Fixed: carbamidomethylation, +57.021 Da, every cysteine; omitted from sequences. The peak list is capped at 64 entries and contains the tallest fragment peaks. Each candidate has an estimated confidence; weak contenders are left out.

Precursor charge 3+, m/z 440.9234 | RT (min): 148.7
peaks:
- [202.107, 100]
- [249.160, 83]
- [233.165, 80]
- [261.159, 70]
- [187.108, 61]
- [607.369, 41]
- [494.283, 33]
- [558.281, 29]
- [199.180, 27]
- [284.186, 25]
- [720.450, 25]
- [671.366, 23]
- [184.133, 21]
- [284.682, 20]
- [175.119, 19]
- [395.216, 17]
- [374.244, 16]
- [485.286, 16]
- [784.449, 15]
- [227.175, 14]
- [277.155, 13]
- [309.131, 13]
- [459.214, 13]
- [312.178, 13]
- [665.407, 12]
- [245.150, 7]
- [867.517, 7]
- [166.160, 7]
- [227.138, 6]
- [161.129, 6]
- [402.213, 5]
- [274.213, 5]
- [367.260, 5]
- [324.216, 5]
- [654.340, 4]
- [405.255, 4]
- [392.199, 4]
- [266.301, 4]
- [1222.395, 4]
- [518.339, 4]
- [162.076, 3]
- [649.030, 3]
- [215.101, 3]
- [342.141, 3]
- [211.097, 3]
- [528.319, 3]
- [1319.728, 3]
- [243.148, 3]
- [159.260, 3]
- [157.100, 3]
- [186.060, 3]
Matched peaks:
175.119: y1
249.160: a2
277.155: b2
312.178: y2
374.244: int(ILF)
395.216: y3-CH4SO
459.214: y3
494.283: y4-CH4SO
558.281: y4
607.369: y5-CH4SO
654.340: y5-NH3
671.366: y5
720.450: y6-CH4SO
784.449: y6
867.517: y7-CH4SO
Match: YILFLIVM(+15.99)HR 99%
Modifications: oxidation on M8 | Mass error: +4.5 ppm | Backbone bonds with an ion: 7 of 9 | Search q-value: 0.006 | Protein match: Rab11 family-interacting protein 2 (Rab11fip2, G3XA57) | Residues: 80-89

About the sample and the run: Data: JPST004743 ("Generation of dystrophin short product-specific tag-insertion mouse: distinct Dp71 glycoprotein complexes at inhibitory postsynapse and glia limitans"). The sample was prepared from Mus musculus. Proteolytic enzyme: trypsin. The spectra come from Q Exactive, and fragmentation was by HCD.